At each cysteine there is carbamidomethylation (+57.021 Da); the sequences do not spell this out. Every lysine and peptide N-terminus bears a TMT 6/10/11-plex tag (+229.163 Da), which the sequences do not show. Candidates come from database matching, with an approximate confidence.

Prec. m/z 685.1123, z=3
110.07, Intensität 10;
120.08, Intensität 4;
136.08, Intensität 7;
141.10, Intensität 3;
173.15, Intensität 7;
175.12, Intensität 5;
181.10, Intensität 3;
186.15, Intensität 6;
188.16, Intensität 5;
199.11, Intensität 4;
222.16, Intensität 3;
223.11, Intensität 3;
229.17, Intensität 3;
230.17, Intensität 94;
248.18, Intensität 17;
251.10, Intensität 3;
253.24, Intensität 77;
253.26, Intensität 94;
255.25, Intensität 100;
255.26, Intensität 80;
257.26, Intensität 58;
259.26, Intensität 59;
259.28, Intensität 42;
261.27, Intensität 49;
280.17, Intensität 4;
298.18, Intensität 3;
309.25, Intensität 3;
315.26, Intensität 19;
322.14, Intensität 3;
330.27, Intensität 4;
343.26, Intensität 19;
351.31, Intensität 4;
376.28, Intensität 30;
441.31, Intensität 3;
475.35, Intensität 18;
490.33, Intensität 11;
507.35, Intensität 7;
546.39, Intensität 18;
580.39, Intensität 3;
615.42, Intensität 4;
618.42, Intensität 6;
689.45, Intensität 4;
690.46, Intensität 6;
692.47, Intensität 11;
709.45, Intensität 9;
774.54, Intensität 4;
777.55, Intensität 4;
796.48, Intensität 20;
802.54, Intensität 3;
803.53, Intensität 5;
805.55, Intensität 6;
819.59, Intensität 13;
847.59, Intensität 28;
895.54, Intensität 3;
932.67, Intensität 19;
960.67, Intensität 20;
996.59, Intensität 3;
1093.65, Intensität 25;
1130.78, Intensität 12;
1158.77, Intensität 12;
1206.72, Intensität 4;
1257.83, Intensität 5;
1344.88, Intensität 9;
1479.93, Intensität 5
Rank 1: IFKLPTVSYAVK [99%]
Modified residues: only the fixed ones
Chemical formula: C91[13C]12H168N17[15N]3O22
Precursor mass error: +9.5 ppm
Backbone bonds with an ion: 10 of 11
Source protein: Testis-expressed sequence 264 protein (MGAL_10B074154, A0A8B6FCK2)
Position in protein: 125-136
Residues whose order the peaks leave open: P5-T6
Marked peaks:
m/z 120.08: F immonium
m/z 136.08: Y immonium
m/z 230.17: whole tag
m/z 280.17: PTV-H2O internal
m/z 298.18: PTV internal
m/z 315.26: a(1)
m/z 322.14: SYA internal
m/z 343.26: b(1)
m/z 376.28: y(1)
m/z 475.35: y(2)
m/z 490.33: b(2)
m/z 546.39: y(3)
m/z 618.42: FKL internal
m/z 709.45: y(4)
m/z 796.48: y(5)
m/z 819.59: a(3)
m/z 847.59: b(3)
m/z 960.67: b(4)
m/z 1093.65: y(8)
m/z 1130.78: a(6)
m/z 1158.77: b(6)
m/z 1257.83: b(7)
m/z 1344.88: b(8)

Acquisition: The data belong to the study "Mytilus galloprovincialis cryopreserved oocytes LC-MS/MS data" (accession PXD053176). The sample is from Mytilus galloprovincialis. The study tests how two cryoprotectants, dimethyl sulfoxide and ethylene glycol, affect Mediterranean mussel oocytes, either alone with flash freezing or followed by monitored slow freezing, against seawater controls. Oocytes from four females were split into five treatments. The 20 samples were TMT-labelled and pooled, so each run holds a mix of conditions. Experimental condition: material: oocytes; multiplexed conditions: seawater control, DMSO 1.5 M, ethylene glycol 1.5 M, each cryoprotectant with flash freezing or monitored slow freezing; fraction: 8. Cleavage enzyme: trypsin. Instrument used: LTQ Orbitrap Elite.